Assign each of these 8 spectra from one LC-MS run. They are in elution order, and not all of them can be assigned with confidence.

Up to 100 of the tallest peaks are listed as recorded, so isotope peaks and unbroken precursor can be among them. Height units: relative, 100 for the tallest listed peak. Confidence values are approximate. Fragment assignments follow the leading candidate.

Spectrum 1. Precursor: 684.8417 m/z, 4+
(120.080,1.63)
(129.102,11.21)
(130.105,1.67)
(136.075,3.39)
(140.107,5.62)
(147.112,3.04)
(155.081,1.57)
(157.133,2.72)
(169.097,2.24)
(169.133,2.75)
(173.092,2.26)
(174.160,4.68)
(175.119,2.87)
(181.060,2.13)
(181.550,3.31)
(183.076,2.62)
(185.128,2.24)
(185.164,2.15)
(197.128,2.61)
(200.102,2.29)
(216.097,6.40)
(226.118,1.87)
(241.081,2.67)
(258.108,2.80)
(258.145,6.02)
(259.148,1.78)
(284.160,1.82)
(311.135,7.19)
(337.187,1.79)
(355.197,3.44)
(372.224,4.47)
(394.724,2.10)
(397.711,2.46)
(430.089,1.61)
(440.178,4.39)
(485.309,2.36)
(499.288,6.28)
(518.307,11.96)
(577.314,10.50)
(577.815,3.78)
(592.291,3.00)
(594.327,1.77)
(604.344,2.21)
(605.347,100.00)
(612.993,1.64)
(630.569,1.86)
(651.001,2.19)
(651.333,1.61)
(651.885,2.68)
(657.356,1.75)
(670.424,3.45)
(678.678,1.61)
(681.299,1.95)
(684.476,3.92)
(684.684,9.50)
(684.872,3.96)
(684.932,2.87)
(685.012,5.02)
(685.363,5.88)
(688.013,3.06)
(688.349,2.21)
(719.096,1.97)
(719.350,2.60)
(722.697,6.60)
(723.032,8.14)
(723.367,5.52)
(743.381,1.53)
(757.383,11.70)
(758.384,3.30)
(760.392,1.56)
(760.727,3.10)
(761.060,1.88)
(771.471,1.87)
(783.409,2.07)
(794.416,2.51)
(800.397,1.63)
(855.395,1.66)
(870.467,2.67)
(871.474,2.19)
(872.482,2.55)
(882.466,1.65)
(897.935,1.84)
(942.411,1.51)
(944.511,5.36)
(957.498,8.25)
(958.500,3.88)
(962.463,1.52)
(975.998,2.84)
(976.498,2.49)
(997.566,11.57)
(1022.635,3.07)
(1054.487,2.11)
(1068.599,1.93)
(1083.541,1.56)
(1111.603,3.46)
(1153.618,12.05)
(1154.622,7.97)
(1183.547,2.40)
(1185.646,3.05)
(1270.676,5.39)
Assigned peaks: 147.112: y1 +K, 372.224: y3 +PQ, 485.309: y4 +I, 657.356: y6 +GD, 794.416: y7 +H, 397.711: y7(2+), 975.998: y18(2+), 651.001: y18(3+), 1083.541: y20(2+) +SQ, 722.697: y20(3+), 760.392: y21(3+) +L, 129.102: y1-H2O, 258.145: y2-NH3, 355.197: y3-NH3, 183.076: b2-H2O, 311.135: b3-H2O, 440.178: b4-H2O, 173.092: a2, 130.105: y1-H2O iso1, 259.148: y2-NH3 iso1, 651.333: y18(3+) iso1, 723.032: y20(3+) iso1, 723.367: y20(3+) iso2, 760.727: y21(3+) iso1, 761.060: y21(3+) iso2, 976.498: y18(2+) iso1
Peptide matches:
1. EAQELSQN[Deamidated]SAIKQDAQSLHGDIPQK [0.70]
2. EAQELSQNSAIKQ[Deamidated]DAQSLHGDIPQK [0.10]
3. EAQELSQNSAIKQDAQ[Deamidated]SLHGDIPQK [0.05]
4. anything else [0.15]
Too few site-determining ions to place the modification firmly.
Protein's organism: Homo sapiens
Measured neutral mass: 2735.338 Da

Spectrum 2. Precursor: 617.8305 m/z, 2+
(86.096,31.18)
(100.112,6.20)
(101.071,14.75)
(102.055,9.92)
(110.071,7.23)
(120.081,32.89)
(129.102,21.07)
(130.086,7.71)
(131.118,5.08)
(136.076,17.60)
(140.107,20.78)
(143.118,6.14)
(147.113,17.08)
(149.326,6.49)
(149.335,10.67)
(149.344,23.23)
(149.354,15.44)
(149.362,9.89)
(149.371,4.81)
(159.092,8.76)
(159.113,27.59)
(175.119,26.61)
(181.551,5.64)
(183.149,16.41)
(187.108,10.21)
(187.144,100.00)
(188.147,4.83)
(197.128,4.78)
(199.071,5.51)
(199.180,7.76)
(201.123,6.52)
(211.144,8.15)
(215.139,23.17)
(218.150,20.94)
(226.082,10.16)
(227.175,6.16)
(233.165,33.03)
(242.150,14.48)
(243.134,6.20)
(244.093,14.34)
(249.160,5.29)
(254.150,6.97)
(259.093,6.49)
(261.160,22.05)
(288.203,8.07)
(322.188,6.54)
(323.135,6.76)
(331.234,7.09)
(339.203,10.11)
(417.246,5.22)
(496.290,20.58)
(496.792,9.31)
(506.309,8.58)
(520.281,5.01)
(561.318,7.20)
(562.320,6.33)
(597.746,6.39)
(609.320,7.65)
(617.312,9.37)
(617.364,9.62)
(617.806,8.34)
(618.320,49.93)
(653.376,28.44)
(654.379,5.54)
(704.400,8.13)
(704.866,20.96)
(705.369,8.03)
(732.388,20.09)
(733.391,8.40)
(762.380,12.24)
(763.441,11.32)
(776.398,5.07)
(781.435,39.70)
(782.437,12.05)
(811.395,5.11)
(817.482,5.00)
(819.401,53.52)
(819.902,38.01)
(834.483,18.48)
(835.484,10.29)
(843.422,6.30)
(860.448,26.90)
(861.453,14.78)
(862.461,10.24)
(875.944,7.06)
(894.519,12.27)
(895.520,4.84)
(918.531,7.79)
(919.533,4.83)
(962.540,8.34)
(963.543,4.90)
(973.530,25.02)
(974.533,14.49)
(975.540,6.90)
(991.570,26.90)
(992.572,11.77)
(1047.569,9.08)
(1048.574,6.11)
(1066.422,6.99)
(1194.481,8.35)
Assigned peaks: 175.119: y1 +R, 322.188: y2 +F, 506.309: y3 +K[Propionyl], 653.376: y4 +F, 781.435: y5 +Q, 894.519: y6 +L, 991.570: y7 +P, 496.290: y7(2+), 244.093: b2 +EN, 226.082: b2-H2O, 323.135: b3-H2O, 102.055: a1, 609.320: prec-NH3(2+), 339.203: int(PLQ), 86.096: imm. L/I, 101.071: imm. Q, 120.081: imm. F, 496.792: y7(2+) iso1, 654.379: y4 iso1, 782.437: y5 iso1, 895.520: y6 iso1, 992.572: y7 iso1
Peptide matches:
1. ENPLQFK[Propionyl]FR [0.90]
Mods: propionylation on K7
Precursor mass error: -3.4 ppm
Cleavages seen: 7 of 8
Measured neutral mass: 1233.646 Da
Residues whose order the peaks leave open: E1-N2

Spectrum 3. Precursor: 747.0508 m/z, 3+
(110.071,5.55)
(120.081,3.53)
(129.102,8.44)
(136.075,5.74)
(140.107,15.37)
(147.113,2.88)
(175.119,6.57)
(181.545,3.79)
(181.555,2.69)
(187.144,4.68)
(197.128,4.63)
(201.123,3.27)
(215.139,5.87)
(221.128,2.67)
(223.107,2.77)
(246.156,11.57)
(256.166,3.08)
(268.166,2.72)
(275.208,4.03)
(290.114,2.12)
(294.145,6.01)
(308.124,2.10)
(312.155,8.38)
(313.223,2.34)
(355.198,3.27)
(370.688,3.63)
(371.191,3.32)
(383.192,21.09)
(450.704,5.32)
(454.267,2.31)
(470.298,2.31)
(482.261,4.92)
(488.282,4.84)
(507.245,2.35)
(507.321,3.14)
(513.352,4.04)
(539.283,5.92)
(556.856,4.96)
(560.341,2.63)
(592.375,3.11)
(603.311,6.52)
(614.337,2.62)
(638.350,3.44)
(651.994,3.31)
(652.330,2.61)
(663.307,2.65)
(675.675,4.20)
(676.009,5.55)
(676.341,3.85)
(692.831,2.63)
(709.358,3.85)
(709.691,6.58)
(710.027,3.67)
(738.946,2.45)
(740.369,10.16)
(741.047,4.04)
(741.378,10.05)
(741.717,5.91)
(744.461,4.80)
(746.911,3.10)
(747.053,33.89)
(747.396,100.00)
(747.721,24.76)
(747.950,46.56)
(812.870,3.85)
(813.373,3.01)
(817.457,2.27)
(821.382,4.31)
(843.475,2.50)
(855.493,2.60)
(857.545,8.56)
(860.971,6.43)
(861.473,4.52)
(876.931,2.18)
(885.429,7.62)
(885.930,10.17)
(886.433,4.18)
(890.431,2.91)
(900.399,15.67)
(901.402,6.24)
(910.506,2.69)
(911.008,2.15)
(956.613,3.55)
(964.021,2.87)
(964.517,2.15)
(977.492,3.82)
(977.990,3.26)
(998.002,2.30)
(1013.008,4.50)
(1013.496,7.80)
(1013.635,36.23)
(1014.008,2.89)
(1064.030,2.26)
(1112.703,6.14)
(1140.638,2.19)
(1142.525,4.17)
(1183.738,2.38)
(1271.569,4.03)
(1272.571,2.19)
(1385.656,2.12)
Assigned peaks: 175.119: y1 +R, 246.156: y2 +A, 488.282: y4 +LE, 603.311: y5 +D, 740.369: y6 +H, 370.688: y6(2+), 900.399: y7 +C[Carbamidomethyl], 450.704: y7(2+), 507.245: y8(2+) +I, 1142.525: y9 +E, 1271.569: y10 +E, 692.831: y11(2+) +L, 821.382: y13(2+) +QE, 885.429: y14(2+) +K, 977.492: y15(2+) +K[Propionyl], 651.994: y15(3+), 1013.008: y16(2+) +A, 675.675: y16(3+), 709.358: y17(3+) +T, 215.139: b2 +LT, 470.298: b4 +AK[Propionyl], 855.493: b7 +KQE, 812.870: y13-NH3(2+), 197.128: b2-H2O, 268.166: b3-H2O, 187.144: a2, 741.047: prec-H2O(3+), 747.053: prec(3+), 371.191: int(QEL), 110.071: imm. H, 652.330: y15(3+) iso1, 676.009: y16(3+) iso1, 676.341: y16(3+) iso2, 709.691: y17(3+) iso1, 710.027: y17(3+) iso2, 741.378: prec-H2O(3+) iso1, 741.717: prec-H2O(3+) iso2, 813.373: y13-NH3(2+) iso1, 885.930: y14(2+) iso1, 886.433: y14(2+) iso2, 901.402: y7 iso1, 977.990: y15(2+) iso1, 1272.571: y10 iso1
Peptide matches:
1. LTAK[Propionyl]KQELEEIC[Carbamidomethyl]HDLEAR [0.90]
Mods: propionylation on K4 and carbamidomethylation on C12
Precursor mass error: -0.4 ppm
Cleavages seen: 15 of 17
Protein's organism: Homo sapiens
Measured neutral mass: 2238.131 Da
Residues whose order the peaks leave open: Q6-E7, L15-E16

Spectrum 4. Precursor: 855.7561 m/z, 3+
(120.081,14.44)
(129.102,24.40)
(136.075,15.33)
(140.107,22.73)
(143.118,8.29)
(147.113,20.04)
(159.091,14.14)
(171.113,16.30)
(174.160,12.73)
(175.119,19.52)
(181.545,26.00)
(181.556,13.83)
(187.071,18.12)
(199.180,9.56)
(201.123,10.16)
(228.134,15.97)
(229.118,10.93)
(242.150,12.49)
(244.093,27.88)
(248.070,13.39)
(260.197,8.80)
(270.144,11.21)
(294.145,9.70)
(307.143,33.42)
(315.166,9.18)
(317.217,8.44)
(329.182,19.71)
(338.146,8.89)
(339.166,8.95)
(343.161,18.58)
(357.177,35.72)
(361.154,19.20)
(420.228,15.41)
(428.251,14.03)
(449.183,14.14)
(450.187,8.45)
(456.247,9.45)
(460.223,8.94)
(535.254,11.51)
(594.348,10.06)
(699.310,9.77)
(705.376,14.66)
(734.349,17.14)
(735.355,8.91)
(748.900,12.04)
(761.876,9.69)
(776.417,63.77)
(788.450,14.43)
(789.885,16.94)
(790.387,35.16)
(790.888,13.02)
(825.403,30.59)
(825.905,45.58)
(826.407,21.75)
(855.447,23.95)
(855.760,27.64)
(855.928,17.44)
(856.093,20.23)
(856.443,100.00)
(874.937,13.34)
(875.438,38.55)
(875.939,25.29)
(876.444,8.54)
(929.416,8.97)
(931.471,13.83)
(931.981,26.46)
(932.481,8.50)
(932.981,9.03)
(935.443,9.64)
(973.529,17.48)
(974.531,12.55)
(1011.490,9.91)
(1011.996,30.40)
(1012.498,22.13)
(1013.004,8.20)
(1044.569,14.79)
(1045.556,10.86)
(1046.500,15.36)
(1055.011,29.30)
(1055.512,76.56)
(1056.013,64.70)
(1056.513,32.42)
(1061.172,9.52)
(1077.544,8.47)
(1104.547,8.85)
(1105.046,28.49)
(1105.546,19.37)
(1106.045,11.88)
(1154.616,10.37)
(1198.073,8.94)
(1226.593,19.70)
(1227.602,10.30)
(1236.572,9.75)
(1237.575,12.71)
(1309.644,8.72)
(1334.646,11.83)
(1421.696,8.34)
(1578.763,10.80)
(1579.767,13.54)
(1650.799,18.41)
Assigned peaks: 147.113: y1 +K, 307.143: y2 +C[Carbamidomethyl], 420.228: y3 +L, 535.254: y4 +D, 734.349: y6 +AQ, 1236.572: y10, 1578.763: y13 +GTK[Propionyl], 789.885: y13(2+), 825.403: y14(2+) +A, 874.937: y15(2+) +V, 931.471: y16(2+) +L, 1011.490: y17(2+) +C[Carbamidomethyl], 1055.011: y18(2+) +S, 1104.547: y19(2+) +V, 171.113: b2 +LG, 228.134: b3 +G, 357.177: b4 +E, 456.247: b5 +V, 129.102: y1-H2O, 1046.500: y18-NH3(2+), 339.166: b4-H2O, 143.118: a2, 329.182: a4, 428.251: a5, 244.093: int(GGE), 343.161: int(GGEV), 361.154: int(SC[Carbamidomethyl]L), 460.223: int(VSC[Carbamidomethyl]L), 735.355: y6 iso1, 790.387: y13(2+) iso1, 790.888: y13(2+) iso2, 825.905: y14(2+) iso1, 826.407: y14(2+) iso2, 875.438: y15(2+) iso1, 875.939: y15(2+) iso2, 876.444: y15(2+) iso3, 931.981: y16(2+) iso1, 932.481: y16(2+) iso2, 932.981: y16(2+) iso3, 1011.996: y17(2+) iso1, 1012.498: y17(2+) iso2, 1013.004: y17(2+) iso3, 1055.512: y18(2+) iso1, 1056.013: y18(2+) iso2, 1056.513: y18(2+) iso3, 1105.046: y19(2+) iso1, 1105.546: y19(2+) iso2, 1106.045: y19(2+) iso3, 1237.575: y10 iso1, 1579.767: y13 iso1
Peptide matches:
1. LGGEVSC[Carbamidomethyl]LVAGTK[Propionyl]C[Carbamidomethyl]DKVAQDLC[Carbamidomethyl]K picked at isotope +1 [0.85]
2. anything else [0.15]
Mods: carbamidomethylation on C7, propionylation on K13, carbamidomethylation on C14 and carbamidomethylation on C22
Cleavages seen: 15 of 22
Protein's organism: Homo sapiens
Measured neutral mass: 2564.246 Da (M+1 peak)
Residues whose order the peaks leave open: L1-G2, G11-K13, C14-V17, A18-Q19

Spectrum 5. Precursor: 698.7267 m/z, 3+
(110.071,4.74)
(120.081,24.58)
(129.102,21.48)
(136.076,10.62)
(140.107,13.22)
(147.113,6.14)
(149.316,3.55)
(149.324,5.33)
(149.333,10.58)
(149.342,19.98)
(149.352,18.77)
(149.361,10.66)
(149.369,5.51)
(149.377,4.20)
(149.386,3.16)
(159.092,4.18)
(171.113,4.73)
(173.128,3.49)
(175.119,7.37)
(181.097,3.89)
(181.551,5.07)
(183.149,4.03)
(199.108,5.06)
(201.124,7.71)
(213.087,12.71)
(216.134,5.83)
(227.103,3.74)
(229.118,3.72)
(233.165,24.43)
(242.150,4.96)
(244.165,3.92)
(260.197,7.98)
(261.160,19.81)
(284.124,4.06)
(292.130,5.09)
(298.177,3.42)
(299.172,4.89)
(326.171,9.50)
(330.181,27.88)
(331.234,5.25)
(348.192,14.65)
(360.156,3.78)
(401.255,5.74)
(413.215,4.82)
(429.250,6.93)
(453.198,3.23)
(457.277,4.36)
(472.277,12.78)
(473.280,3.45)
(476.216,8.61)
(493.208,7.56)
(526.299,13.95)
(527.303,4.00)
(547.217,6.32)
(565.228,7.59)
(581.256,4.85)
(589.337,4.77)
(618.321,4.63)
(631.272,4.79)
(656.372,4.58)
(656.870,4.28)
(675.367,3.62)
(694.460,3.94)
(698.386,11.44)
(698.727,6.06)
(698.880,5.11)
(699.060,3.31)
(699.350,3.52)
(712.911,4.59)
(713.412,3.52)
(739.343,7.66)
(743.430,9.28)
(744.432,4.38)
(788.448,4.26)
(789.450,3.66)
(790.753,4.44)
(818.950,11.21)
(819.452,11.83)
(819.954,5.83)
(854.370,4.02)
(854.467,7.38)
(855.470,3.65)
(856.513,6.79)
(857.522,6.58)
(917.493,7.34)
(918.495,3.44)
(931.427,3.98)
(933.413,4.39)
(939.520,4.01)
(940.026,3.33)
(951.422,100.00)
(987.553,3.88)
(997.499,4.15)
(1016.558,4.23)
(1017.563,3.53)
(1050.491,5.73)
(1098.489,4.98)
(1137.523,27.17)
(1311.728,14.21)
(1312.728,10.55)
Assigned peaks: 147.113: y1 +K, 331.234: y2 +K[Propionyl], 694.460: y5 +HLI, 1311.728: y10, 656.372: y10(2+), 712.911: y11(2+) +L, 818.950: y13(2+) +PD, 854.467: y14(2+) +A, 939.520: y16(2+) +GL, 216.134: b2 +SK, 457.277: b5 +GLA, 129.102: y1-H2O, 199.108: b2-NH3, 110.071: imm. H, 136.076: imm. Y, 656.870: y10(2+) iso1, 713.412: y11(2+) iso1, 819.452: y13(2+) iso1, 819.954: y13(2+) iso2, 940.026: y16(2+) iso1, 1312.728: y10 iso1
Peptide matches:
1. SKGLAPDLPEDLYHLIK[Propionyl]K picked at isotope +1 [0.40]
2. anything else [0.60]
Measured neutral mass: 2093.158 Da (M+1 peak)

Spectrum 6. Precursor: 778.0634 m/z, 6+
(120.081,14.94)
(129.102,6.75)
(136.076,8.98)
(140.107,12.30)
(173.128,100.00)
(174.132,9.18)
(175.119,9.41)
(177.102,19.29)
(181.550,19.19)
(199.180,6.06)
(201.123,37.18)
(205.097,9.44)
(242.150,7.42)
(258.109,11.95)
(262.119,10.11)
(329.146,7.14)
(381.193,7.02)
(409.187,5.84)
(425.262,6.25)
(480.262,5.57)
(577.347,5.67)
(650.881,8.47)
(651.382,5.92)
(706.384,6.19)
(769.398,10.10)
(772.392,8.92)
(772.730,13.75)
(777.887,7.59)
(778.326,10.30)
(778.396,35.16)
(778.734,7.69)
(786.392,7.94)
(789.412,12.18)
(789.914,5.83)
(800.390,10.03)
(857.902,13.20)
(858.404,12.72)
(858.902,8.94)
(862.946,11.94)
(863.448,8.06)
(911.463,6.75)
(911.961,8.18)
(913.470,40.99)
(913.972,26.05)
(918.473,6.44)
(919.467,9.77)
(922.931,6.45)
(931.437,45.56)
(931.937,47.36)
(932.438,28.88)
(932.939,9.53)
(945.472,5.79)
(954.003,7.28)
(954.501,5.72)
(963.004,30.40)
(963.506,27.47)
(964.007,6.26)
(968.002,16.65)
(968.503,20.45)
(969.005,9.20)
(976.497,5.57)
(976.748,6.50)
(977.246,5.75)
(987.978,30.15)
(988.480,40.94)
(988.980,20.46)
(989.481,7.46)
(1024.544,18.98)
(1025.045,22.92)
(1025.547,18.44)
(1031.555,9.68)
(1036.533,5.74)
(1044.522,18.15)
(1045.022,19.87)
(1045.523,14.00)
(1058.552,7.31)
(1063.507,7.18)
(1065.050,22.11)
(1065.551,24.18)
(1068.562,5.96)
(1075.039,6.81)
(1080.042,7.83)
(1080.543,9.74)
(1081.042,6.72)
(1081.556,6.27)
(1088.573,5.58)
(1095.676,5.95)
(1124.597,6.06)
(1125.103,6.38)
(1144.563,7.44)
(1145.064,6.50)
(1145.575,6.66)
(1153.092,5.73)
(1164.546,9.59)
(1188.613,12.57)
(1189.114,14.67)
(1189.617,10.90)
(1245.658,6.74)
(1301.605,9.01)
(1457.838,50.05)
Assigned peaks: 175.119: y1 +R, 425.262: y3 +HI, 786.392: y6 +TME, 1063.507: y8 +NY, 1164.546: y9 +T, 1301.605: y10 +H, 800.390: y12(2+) +NK[Propionyl], 857.902: y13(2+) +D, 931.437: y14(2+) +F, 987.978: y15(2+) +I, 1044.522: y16(2+) +L, 1080.042: y17(2+) +A, 1144.563: y18(2+) +E, 201.123: b2 +SI, 706.384: b6, 1124.597: b19(2+), 173.128: a2, 242.150: int(QL), 258.109: int(EQ), 329.146: int(QEA), 120.081: imm. F, 136.076: imm. Y, 174.132: a2 iso1, 858.404: y13(2+) iso1, 858.902: y13(2+) iso2, 931.937: y14(2+) iso1, 932.438: y14(2+) iso2, 932.939: y14(2+) iso3, 988.480: y15(2+) iso1, 988.980: y15(2+) iso2, 989.481: y15(2+) iso3, 1045.022: y16(2+) iso1, 1045.523: y16(2+) iso2, 1080.543: y17(2+) iso1, 1081.042: y17(2+) iso2, 1125.103: b19(2+) iso1, 1145.064: y18(2+) iso1, 1145.575: y18(2+) iso2
Peptide matches:
1. SIVDYKPNLDLLEQQHQLIQEALIFDNK[Propionyl]HTNYTMEHIR [0.90]
Mods: propionylation on K28
Precursor mass error: -3.7 ppm
Cleavages seen: 16 of 37
Protein's organism: Homo sapiens
Measured neutral mass: 4662.337 Da
Residues whose order the peaks leave open: S1-I2, V3-K6, P7-I19, N27-K28, N31-Y32, T33-E35, H36-I37

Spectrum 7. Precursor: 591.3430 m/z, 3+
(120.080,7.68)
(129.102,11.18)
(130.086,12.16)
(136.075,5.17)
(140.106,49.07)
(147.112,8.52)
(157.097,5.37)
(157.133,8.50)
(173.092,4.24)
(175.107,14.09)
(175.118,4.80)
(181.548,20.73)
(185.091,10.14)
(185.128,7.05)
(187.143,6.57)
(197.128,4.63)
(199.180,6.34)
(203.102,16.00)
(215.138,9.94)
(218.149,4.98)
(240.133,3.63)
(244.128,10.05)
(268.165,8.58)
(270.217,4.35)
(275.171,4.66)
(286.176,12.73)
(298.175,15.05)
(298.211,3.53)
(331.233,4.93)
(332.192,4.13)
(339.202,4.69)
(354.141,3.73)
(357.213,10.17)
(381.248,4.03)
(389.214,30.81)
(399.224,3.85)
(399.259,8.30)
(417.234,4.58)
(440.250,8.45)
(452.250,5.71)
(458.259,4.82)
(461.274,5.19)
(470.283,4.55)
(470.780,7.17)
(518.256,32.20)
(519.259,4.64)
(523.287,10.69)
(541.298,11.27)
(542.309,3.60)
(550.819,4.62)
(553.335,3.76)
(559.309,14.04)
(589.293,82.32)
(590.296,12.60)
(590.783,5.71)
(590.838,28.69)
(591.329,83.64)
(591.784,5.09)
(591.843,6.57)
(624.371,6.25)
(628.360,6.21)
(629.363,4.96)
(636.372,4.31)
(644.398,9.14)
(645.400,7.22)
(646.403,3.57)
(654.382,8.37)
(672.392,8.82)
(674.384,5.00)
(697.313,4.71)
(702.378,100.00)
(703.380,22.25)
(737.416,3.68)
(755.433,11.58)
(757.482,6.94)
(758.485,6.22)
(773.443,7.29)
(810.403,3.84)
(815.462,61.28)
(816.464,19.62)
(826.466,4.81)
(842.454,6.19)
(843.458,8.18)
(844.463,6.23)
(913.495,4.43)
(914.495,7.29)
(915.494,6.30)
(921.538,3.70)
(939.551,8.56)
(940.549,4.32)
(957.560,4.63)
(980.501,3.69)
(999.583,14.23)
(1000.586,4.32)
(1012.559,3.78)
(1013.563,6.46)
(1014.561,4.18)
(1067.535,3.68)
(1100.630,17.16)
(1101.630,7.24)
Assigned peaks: 147.112: y1 +K, 218.149: y2 +A, 275.171: y3 +G, 332.192: y4 +G, 389.214: y5 +G, 518.256: y6 +E, 589.293: y7 +A, 702.378: y8 +L, 815.462: y9 +I, 999.583: y10 +K[Propionyl], 1100.630: y11 +T, 550.819: y11(2+), 203.102: b2 +TT, 417.234: b4 +LT, 559.309: b6 +AA, 672.392: b7 +I, 773.443: b8 +T, 957.560: b9 +K[Propionyl], 129.102: y1-H2O, 130.086: y1-NH3, 542.309: y11-NH3(2+), 185.091: b2-H2O, 298.175: b3-H2O, 399.224: b4-H2O, 541.298: b6-H2O, 654.382: b7-H2O, 755.433: b8-H2O, 939.551: b9-H2O, 470.283: b9-H2O(2+), 175.107: a2, 644.398: a7, 157.133: int(AI-CO), 173.092: int(TA), 185.128: int(AI), 187.143: int(TL-CO), 197.128: int(TL-H2O), 215.138: int(TL), 244.128: int(TAA), 268.165: int(TK[Propionyl]-H2O), 270.217: int(K[Propionyl]I-CO), 286.176: int(TK[Propionyl]), 298.211: int(K[Propionyl]I), 357.213: int(LTAA), 381.248: int(ITK[Propionyl]-H2O), 399.259: int(ITK[Propionyl]), 519.259: y6 iso1, 590.296: y7 iso1, 645.400: a7 iso1, 646.403: a7 iso2, 703.380: y8 iso1, 816.464: y9 iso1, 940.549: b9-H2O iso1, 1000.586: y10 iso1, 1101.630: y11 iso1
Peptide matches:
1. TTLTAAITK[Propionyl]ILAEGGGAK [0.90]
Mods: propionylation on K9
Precursor mass error: -1.1 ppm
Cleavages seen: 14 of 17
Protein's organism: Homo sapiens
Measured neutral mass: 1771.007 Da
Residues whose order the peaks leave open: L3-T4

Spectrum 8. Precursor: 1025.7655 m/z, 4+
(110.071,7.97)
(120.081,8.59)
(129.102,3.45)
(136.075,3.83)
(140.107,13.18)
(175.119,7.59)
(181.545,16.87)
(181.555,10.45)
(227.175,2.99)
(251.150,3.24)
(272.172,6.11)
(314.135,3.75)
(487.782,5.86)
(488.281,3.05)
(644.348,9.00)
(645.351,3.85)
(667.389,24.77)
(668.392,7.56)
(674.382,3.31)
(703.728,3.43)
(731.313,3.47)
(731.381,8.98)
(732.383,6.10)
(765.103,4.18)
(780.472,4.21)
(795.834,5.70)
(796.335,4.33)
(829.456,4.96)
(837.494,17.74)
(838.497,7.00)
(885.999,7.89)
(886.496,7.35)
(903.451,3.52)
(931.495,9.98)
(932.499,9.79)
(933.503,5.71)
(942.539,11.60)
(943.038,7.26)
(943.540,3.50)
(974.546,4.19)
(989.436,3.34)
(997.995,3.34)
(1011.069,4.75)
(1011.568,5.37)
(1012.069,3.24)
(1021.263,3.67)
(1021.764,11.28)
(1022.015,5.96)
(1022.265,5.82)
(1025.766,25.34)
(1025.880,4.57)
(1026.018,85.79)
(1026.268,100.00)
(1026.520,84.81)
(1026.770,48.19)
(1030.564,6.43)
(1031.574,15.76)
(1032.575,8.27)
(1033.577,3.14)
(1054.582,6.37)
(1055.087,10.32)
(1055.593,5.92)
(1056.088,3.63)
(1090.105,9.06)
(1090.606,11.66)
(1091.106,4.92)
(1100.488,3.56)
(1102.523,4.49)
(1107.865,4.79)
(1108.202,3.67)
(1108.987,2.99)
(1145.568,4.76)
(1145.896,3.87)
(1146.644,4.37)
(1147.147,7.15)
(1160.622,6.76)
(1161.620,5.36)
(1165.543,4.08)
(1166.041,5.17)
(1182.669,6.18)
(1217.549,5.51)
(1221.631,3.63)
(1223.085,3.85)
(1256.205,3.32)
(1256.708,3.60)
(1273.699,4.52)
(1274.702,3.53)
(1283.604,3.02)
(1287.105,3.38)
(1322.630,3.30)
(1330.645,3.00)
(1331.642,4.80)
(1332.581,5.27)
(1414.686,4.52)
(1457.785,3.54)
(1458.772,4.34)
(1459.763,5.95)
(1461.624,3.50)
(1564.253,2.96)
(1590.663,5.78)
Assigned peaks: 175.119: y1 +R, 272.172: y2 +P, 667.389: y6, 780.472: y7 +L, 837.494: y8 +G, 974.546: y9 +H, 487.782: y9(2+), 1031.574: y10 +G, 1160.622: y11 +E, 1273.699: y12 +L, 829.456: y15(2+) +EAK[Propionyl], 885.999: y16(2+) +I, 942.539: y17(2+) +L, 1011.069: y18(2+) +H, 674.382: y18(3+), 1054.582: y19(2+) +S, 1090.105: y20(2+) +A, 1146.644: y21(2+) +L, 989.436: b9, 1102.523: b10 +L, 1217.549: b11 +D, 1332.581: b12 +D, 1461.624: b13 +E, 731.313: b13(2+), 1590.663: b14 +E, 795.834: b14(2+), 1108.987: b20(2+), 1165.543: b21(2+) +L, 1100.488: b20-NH3(2+), 1021.263: prec-H2O(4+), 1025.766: prec(4+), 227.175: int(LI), 251.150: int(HL), 110.071: imm. H, 120.081: imm. F, 488.281: y9(2+) iso1, 668.392: y6 iso1, 796.335: b14(2+) iso1, 838.497: y8 iso1, 886.496: y16(2+) iso1, 943.038: y17(2+) iso1, 943.540: y17(2+) iso2, 1011.568: y18(2+) iso1, 1012.069: y18(2+) iso2, 1026.018: prec(4+) iso1, 1026.268: prec(4+) iso2, 1026.520: prec(4+) iso3, 1032.575: y10 iso1, 1033.577: y10 iso2, 1055.087: y19(2+) iso1, 1055.593: y19(2+) iso2, 1056.088: y19(2+) iso3, 1090.606: y20(2+) iso1, 1091.106: y20(2+) iso2, 1147.147: y21(2+) iso1, 1161.620: y11 iso1, 1166.041: b21(2+) iso1, 1274.702: y12 iso1
Peptide matches:
1. LSDVDRDGMLDDEEFALASHLIEAK[Propionyl]LEGHGLPANLPR [0.85]
2. anything else [0.15]
Mods: propionylation on K25
Precursor mass error: +0.2 ppm
Cleavages seen: 22 of 36
Protein's organism: Homo sapiens
Measured neutral mass: 4099.033 Da
Residues whose order the peaks leave open: L1-M9, F15-A16, E23-K25, P32-L35

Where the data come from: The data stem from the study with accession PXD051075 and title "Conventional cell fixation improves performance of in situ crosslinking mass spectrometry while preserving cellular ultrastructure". The study's record names Escherichia coli and Homo sapiens. Experimental condition: strain: A549; material: cells; treatment: 4% formaldehyde fixation; dose: 1 mM labeling reagent; time: 30 min labeling; medium: Ham's F-12K with 10% FBS. The protease used was trypsin. Instrument: Orbitrap Eclipse (fragmentation by HCD).